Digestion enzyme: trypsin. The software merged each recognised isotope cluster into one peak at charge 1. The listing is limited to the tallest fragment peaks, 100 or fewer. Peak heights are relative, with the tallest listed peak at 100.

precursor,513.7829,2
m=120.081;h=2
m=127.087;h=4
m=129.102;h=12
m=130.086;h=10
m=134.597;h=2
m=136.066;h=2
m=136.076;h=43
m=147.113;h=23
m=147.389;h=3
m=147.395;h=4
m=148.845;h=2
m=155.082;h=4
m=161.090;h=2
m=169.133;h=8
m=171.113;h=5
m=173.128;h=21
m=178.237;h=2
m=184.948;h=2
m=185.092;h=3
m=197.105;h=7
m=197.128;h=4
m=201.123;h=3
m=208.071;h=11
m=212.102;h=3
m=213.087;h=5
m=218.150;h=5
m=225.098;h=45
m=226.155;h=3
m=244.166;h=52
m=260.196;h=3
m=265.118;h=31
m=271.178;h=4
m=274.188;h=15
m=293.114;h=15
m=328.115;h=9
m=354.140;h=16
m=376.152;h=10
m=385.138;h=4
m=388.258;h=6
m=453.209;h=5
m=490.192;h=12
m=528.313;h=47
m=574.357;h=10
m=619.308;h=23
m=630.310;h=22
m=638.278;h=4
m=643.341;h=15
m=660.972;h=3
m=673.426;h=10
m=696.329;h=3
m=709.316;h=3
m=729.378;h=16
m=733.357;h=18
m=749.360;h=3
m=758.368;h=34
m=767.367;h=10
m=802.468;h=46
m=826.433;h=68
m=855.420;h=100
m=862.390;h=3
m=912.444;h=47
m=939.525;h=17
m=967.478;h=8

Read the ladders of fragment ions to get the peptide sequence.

The precursor's neutral mass is 1025.551 Da, given m/z 513.7829 and charge 2+.

y series from the C-terminal end, starting value H2O + H+ (19.018):
y1 147.113: +128.095 = K
y2 260.196: +113.083 = L/I
y? 388.258: +128.062 = a gap consistent with Q, or A + G
y? 574.357: +186.099 = a gap consistent with W, or S + V
y? 673.426: +99.069 = V
y? 802.468: +129.042 = E
y? 939.525: +137.057 = H
Gap between the last y ion and the whole peptide (MH+): 87.03 = S

b series, reading in from the N-terminus, initial value a proton (1.007):
b2 225.098: +224.091 = a gap consistent with H + S
b3 354.140: +129.042 = E
b4 453.209: +99.069 = V
b? 696.329: +243.120 = a gap consistent with D + K, or G + W, or R + S
b? 767.367: +71.038 = A
Step from the last b ion to MH+ less water: 241.18 = a gap consistent with K + L/I

Across the two ladders, b 696.329 to the complement of y 388.258: 57.02 = G

From these steps alone: SHEV[186.099 Da]GALK. Read L as L or I.

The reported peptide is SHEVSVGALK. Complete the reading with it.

SV weighs 186.100, for the gap of 186.099.
The whole peptide comes to 1025.551 Da, against 1025.551 measured.

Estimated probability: 99%
Identified fragments: y1-H2O 129.102, y1-NH3 130.086, y1 147.113, a2 197.105, b2 225.098, y5²⁺ 244.166, y2 260.196, b3 354.140, y4 388.258, b4 453.209, y6 574.357, y7 673.426, b7 696.329, b8-H2O 749.360, b8 767.367, y8 802.468, y9 939.525